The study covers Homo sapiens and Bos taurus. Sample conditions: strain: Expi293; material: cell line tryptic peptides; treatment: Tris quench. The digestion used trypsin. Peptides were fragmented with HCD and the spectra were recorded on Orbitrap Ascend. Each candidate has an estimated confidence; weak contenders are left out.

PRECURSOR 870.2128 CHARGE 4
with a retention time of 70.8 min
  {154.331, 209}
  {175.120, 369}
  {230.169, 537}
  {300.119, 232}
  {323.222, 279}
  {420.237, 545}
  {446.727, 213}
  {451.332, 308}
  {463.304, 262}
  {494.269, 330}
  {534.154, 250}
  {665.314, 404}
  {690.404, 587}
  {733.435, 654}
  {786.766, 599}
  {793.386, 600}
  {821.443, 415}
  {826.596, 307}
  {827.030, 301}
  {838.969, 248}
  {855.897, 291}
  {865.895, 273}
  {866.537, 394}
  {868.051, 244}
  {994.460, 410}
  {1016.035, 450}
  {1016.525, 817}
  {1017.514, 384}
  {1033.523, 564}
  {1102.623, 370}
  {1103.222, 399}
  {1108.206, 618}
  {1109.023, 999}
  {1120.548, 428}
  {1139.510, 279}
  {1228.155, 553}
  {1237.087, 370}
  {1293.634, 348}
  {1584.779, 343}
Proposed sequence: (+304.21)-DMNQVLDAYENK(+304.21)K(+304.21)PFYLYTGR
Chance of being right: 0.90
Other candidates: none
Modifications: a TMTpro tag on the N-terminus, a TMTpro tag on K12 and a TMTpro tag on K13 | Molecular formula: C140[13C]21H248N32[15N]6O44S | Theoretical neutral mass: 3476.8584 Da | Error: -10.4 ppm | Matched intensity: 29% | Bond coverage: 6 of 20 | From protein: Tryptophan--tRNA ligase, cytoplasmic (WARS1, P23381) | Location: 142-162 | Protein's organism: Homo sapiens | Measured neutral mass: 3476.822 Da | Order taken from the database: M2-N3, V5-D7, A8-K13, P14-G20
Ion assignments: {"175.12": "y1", "420.24": "b1", "665.31": "b3", "786.77": "y14(3+)", "793.39": "b4", "821.44": "b13(3+)", "1016.53": "y8", "1120.55": "b7", "1228.16": "y15-H2O(2+)"}